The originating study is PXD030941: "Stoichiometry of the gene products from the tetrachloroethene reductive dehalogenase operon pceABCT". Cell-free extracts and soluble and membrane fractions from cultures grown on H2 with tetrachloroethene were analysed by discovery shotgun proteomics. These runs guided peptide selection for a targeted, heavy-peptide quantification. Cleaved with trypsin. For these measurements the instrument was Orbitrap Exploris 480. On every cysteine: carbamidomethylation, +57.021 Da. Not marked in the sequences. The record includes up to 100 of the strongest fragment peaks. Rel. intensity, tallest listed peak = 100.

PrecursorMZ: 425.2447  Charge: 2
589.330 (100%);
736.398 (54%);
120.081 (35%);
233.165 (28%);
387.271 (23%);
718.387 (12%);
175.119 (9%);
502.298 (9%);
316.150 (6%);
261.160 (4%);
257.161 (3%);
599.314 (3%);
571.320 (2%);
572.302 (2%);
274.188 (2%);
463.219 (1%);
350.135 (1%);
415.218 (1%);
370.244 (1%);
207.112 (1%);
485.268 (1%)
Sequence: LFSDLVR
Assignment confidence: 0.99
PTMs: none
Elemental formula: C39H64N10O11
Monoisotopic mass: 848.4756 Da
Precursor error: -0.9 ppm
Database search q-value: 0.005
Precursor neutral mass: 848.475 Da
Interpreted peaks: 175.12: y_1+, 274.19: y_2+, 387.27: y_3+, 502.30: y_4+, 589.33: y_5+, 736.40: y_6+, 261.16: b_2+, 463.22: b_4+, 257.16: y_2-NH3+, 370.24: y_3-NH3+, 485.27: y_4-NH3+, 571.32: y_5-H2O+, 572.30: y_5-NH3+, 718.39: y_6-H2O+, 233.17: a_2+, 316.15: SDL internal, 350.14: FSD internal, 415.22: SDLV internal, 120.08: immonium F